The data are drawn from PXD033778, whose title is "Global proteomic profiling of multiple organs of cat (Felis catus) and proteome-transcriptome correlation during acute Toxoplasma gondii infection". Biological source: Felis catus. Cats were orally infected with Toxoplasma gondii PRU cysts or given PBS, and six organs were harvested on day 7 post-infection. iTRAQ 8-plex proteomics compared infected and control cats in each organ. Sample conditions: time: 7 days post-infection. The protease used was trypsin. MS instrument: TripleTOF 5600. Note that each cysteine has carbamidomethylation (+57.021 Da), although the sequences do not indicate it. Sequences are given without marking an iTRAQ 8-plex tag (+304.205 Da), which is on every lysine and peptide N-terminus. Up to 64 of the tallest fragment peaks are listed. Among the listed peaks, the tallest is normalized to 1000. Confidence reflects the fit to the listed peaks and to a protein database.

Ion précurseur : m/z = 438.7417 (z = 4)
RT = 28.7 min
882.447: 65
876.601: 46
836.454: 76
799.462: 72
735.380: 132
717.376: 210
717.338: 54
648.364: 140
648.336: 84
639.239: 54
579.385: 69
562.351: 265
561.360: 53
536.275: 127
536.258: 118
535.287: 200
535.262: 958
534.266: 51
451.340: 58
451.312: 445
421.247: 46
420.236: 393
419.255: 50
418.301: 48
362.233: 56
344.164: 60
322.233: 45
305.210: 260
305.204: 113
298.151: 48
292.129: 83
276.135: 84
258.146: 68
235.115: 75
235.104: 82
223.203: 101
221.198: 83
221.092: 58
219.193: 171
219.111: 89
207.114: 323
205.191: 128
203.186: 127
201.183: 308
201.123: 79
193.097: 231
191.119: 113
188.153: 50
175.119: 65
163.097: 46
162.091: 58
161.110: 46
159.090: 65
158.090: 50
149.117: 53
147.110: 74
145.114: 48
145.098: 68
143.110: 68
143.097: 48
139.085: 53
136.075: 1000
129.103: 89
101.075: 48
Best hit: DDLSFAGYQK [0.99]
Mods: only the fixed ones
Theoretical neutral mass: 1750.9351 Da
Precursor mass error: +1.5 ppm
Bonds covered: 7 of 9
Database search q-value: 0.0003
Protein: Toll-like receptor 9 (TWF2, A0ABI8A3K9)
Location: 127-136
Organism: Felis catus
Order not fixed by the main ion series: L3-S4, G7-Y8
Peak assignments: 451.312 y1; 579.385 y2; 799.462 y4; 420.236 b1; 535.262 b2; 735.380 b4; 882.447 b5; 561.360 y2-H2O; 562.351 y2-NH3; 717.376 b4-H2O; 191.119 internal FA-CO; 193.097 internal GY-CO; 201.123 internal LS; 219.111 internal FA; 221.092 internal GY; 276.135 internal FAG; 292.129 internal YQ; 136.075 imm. Y; 305.210 intact tag